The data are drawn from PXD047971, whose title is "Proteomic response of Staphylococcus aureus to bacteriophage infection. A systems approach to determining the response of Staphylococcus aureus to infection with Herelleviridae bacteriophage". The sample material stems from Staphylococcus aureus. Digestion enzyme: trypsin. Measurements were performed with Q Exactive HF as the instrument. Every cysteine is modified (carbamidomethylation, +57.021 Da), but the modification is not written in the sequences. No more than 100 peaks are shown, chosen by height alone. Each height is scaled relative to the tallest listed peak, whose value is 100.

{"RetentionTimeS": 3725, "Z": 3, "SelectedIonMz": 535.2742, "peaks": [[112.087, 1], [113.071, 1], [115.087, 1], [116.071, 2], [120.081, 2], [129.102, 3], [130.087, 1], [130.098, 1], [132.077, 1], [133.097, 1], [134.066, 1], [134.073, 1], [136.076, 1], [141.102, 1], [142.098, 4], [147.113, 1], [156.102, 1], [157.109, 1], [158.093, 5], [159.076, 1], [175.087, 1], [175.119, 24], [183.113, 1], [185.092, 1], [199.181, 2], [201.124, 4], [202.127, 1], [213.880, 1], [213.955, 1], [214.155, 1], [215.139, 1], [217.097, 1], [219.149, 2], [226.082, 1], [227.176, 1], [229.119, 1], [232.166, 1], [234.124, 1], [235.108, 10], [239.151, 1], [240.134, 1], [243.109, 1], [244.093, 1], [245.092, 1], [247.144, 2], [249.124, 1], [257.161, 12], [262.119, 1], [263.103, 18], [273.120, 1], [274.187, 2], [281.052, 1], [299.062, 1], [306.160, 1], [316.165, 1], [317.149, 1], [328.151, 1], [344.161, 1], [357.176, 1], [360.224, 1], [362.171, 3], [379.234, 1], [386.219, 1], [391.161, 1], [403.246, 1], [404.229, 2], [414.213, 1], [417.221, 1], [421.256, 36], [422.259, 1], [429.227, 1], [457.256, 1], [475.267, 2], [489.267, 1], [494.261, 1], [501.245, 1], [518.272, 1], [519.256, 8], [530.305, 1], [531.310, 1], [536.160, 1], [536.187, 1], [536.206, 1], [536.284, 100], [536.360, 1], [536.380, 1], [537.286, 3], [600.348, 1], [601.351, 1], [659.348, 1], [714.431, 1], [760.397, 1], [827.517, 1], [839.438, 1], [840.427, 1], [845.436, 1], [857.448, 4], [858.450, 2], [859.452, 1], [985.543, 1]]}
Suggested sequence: DLNFEKPTEIQNR [99%]
Formula: C69H110N20O24
Calculated monoisotopic mass: 1602.8002 Da
Precursor error: +0.4 ppm
Cleavages seen: 8 of 12
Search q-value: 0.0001
Protein: DEAD-box ATP-dependent RNA helicase CshB (cshB, A0A6G4Q2H8)
Observed mass: 1602.801 Da
Ion assignments:
y1: 175.119
y3: 417.221
y4: 530.305
y5: 659.348
y6: 760.397
y7: 857.448
y7++: 429.227
y8: 985.543
b2: 229.119
y1-H2O: 157.109
y1-NH3: 158.093
y7-H2O: 839.438
y7-NH3: 840.427
a2: 201.124
internal PTE: 328.151
internal NFE: 391.161
internal NFEK: 519.256
Imm-R-NH3: 112.087
Imm-F: 120.081
a2 iso1: 202.127
y4 iso1: 531.310
y7 iso1: 858.450
y7 iso2: 859.452